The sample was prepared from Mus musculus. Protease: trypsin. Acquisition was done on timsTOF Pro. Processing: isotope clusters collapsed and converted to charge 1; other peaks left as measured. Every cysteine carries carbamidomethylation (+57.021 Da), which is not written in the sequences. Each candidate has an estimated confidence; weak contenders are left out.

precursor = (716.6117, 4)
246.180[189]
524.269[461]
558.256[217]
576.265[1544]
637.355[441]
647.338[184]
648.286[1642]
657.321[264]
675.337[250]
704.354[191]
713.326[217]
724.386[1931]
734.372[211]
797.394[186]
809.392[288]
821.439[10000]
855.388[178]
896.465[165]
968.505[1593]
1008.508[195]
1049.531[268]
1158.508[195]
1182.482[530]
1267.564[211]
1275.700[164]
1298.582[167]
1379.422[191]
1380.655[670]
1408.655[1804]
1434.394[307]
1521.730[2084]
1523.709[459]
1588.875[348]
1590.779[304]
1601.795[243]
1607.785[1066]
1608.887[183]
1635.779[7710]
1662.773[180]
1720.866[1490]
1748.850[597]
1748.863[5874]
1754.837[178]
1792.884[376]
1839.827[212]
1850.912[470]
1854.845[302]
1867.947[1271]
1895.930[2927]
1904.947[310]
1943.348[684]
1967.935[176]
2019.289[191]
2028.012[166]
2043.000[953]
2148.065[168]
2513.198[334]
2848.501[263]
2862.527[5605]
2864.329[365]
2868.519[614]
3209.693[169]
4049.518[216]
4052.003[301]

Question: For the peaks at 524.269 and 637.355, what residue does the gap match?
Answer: That is a gap of 113.086, so it matches leucine or isoleucine (L/I) (residue mass 113.084).

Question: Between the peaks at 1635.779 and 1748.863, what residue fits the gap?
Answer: The peaks are 113.084 apart, matching leucine or isoleucine (L/I) with residue mass 113.084.

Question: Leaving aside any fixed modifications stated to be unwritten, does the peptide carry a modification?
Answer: No, none.

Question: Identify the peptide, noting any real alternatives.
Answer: LPEEEHEFFHILNLFFPSIYDVK
Estimated confidence: 99%
Runners-up: -

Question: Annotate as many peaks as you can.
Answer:
- y2, 246.18
- y4, 524.27
- y5, 637.36
- y6, 724.39
- y7, 821.44
- y8, 968.51
- b9, 1158.51
- b10^2, 648.29
- b11, 1408.66
- b12, 1521.73
- b13, 1635.78
- b14, 1748.86
- b15, 1895.93
- b16, 2043.00
- b13-H2O^2, 809.39
- a11, 1380.66
- a13, 1607.79
- a14, 1720.87
- a15, 1867.95
- PSIYD internal, 576.27
- PSIYDV internal, 675.34

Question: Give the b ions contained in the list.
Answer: b9, b10, b11, b12, b13, b14, b15 and b16.

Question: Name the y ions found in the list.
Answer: y2, y4, y5, y6, y7 and y8.